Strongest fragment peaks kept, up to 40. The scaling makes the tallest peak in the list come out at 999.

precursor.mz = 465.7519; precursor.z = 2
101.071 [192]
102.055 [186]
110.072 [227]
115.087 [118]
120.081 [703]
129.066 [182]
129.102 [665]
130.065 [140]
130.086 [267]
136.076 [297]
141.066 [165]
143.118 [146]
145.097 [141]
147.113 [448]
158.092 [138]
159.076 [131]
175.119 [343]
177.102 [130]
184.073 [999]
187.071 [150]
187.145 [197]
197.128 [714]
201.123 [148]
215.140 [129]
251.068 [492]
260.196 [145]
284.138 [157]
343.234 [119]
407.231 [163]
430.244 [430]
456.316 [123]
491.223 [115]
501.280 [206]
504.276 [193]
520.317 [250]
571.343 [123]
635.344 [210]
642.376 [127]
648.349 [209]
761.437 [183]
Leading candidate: [Gln->pyro-Glu]-QIADIM[Oxidation]LK
Probability: 0.99
Chemical formula: C41H71N9O13S
Calculated mass: 929.4892 Da
Error: +0.0 ppm
Share of listed intensity explained: 34%
Taxon: Chlorella vulgaris
Neutral mass: 929.489 Da
Fragment matches:
immonium Q	101.071
y1-H2O	129.102
y1-NH3	130.086
y1	147.113
a2	197.128
y2	260.196
y3-CH4SO	343.234
y3	407.231
y4-CH4SO	456.316
y4	520.317
y5-CH4SO	571.343
y5	635.344

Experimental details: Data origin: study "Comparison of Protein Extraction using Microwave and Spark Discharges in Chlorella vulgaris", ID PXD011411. Organism: Chlorella vulgaris. Pellets bead-homogenised in TRIS/NaCl/TCEP buffer with CHAPS rinse; acetone precipitation, TCEP reduction, iodoacetamide alkylation, trypsin digestion, C18 stage-tip desalting; nano-LC reversed-phase C18 245 min gradient on Q Exactive, DDA Top10 HCD, label-free. The protease here was trypsin. Which instrument and fragmentation? Q Exactive and HCD.